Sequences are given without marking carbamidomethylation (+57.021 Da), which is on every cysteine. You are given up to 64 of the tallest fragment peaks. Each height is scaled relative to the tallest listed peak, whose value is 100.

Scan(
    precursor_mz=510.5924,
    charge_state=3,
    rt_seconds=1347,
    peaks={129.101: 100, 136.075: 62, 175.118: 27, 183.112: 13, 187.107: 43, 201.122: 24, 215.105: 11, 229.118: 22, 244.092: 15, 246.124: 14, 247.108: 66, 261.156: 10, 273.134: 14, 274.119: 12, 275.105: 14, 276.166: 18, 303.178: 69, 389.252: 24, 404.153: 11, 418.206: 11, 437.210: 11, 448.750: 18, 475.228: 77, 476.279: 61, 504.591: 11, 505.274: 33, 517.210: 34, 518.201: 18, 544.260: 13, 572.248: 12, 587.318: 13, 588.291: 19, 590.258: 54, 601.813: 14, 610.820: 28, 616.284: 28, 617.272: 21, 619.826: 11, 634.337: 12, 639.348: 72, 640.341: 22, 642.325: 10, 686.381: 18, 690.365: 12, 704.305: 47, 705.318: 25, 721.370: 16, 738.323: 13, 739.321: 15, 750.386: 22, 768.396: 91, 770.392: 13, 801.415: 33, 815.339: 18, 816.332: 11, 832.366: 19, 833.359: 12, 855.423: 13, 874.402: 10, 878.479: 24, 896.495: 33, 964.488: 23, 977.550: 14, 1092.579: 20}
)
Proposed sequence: QYENVKEYSLTR (prob. 0.99)
Modified residues: none
Error: +2.1 ppm
Matched intensity: 39%
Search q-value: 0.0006
From protein: Bacterial extracellular solute-binding protein, family 7 (HMPREF0397_0438, D5RB53)
Protein positions: 232-243
Organism: Fusobacterium nucleatum
Observed mass: 1528.755 Da
Residues whose order the peaks leave open: Q1-Y2, E3-V5
Marked peaks: imm. Y = 136.075, y1 = 175.118, b2-H2O = 274.119, b2-NH3 = 275.105, y2 = 276.166, y3 = 389.252, b3-NH3 = 404.153, b7-H2O^2 = 437.210, y7^2 = 448.750, y4 = 476.279, p-H2O^3 = 504.591, b4-H2O = 517.210, y10-H2O^2 = 610.820, b5-H2O = 616.284, y10^2 = 619.826, y5 = 639.348, y6-H2O = 750.386, y6 = 768.396, b7-NH3 = 874.402, y7-H2O = 878.479, y7 = 896.495, y8-H2O = 977.550, y9-NH3 = 1092.579

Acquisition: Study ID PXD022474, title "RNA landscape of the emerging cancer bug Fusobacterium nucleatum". Taxonomy: Fusobacterium nucleatum subsp. nucleatum ATCC 23726. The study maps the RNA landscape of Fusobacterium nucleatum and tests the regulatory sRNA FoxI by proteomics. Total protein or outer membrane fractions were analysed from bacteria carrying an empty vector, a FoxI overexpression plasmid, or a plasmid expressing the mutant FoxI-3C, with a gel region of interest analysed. The sample: strain: ATCC 23726. Digestion protease: trypsin. The mass spectrometer used was Orbitrap Fusion, with HCD as the fragmentation method.